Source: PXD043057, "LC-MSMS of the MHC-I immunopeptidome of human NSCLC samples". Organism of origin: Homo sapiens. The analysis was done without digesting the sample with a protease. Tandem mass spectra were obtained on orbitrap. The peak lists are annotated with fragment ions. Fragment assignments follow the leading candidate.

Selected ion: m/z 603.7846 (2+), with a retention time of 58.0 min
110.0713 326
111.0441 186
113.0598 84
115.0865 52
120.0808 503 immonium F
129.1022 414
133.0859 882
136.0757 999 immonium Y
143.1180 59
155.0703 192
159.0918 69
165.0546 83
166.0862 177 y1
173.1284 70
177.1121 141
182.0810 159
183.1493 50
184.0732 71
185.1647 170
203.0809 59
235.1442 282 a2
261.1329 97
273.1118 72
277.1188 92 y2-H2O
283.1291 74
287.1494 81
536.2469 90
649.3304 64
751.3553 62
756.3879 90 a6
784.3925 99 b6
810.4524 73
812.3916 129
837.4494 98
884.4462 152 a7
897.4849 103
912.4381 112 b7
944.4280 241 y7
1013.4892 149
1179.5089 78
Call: YVFRSMQEF 98%
Chemical formula: C56H79N13O15S
Calculated monoisotopic mass: 1205.5539 Da
Precursor mass error: +0.6 ppm
Share of listed intensity explained: 39%
Bonds covered: 4 of 8
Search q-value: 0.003
Taxon: Homo sapiens
Residues the ladder does not order: Y1-V2, F3-M6